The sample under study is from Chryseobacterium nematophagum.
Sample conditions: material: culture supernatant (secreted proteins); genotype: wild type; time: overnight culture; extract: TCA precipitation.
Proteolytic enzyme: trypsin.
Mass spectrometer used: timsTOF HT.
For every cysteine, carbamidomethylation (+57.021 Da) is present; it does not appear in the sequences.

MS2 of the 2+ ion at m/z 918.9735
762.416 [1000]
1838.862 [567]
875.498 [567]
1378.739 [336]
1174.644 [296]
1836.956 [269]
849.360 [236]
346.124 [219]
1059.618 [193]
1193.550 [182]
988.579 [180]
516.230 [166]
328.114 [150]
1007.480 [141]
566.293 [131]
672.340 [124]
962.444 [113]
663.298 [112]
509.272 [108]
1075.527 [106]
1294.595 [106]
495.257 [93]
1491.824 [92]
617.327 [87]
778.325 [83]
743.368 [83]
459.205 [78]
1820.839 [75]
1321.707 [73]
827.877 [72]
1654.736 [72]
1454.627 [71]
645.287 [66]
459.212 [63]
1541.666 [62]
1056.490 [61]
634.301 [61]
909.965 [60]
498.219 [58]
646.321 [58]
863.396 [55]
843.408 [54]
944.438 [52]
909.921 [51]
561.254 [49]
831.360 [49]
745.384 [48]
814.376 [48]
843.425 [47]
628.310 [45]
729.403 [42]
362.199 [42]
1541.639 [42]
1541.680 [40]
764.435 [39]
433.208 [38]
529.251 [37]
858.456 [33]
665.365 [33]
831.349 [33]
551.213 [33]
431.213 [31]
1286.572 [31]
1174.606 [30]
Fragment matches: 328.11 is b3-H2O; 346.12 is b3; 459.21 is b4; 498.22 is b5-H2O; 516.23 is b5; 645.29 is b6-H2O; 663.30 is b6; 909.97 is precursor-H2O^2+; 1174.64 is y12; 1321.71 is y13; 1378.74 is y14; 1491.82 is y15
Sequences that fit: {"CNAIGFSGADGNLITAKK": "toss-up"}
Further peaks fit a co-eluting peptide: DTEIGFNAILPVAANYK, 2+, precursor 918.48. Ions: 459.21 is b4; 495.26 is y4; 566.29 is y5; 665.37 is y6; 762.42 is y7; 875.50 is y8; 1059.62 is y10